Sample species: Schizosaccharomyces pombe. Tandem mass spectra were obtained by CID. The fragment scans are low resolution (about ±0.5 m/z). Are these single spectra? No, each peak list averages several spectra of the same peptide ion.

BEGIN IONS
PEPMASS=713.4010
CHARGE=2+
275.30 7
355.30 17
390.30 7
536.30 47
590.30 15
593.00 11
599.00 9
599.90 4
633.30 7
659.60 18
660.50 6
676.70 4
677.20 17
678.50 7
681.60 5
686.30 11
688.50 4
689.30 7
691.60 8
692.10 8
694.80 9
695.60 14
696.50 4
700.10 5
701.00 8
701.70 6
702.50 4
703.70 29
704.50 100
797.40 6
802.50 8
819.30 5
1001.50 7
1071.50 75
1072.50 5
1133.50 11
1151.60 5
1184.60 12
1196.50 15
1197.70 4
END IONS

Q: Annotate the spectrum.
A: [(275.30, "y2+"), (355.30, "b3+"), (390.30, "y3+"), (536.30, "y10++"), (590.30, "y5+"), (593.00, "y11++"), (689.30, "y6+"), (704.50, "prec-H2O++"), (802.50, "y7+"), (1071.50, "y10+"), (1072.50, "y10+ iso1"), (1133.50, "b11-H2O+"), (1151.60, "b11+"), (1184.60, "y11+")]

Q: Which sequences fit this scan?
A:
  QLLPGDLVTVDQK, 99%

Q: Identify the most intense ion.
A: The ion observed at m/z 704.50 is prec-H2O++. It represents the whole peptide after loss of water.

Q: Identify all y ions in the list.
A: y2, y3, y5, y6, y7, y10 and y11.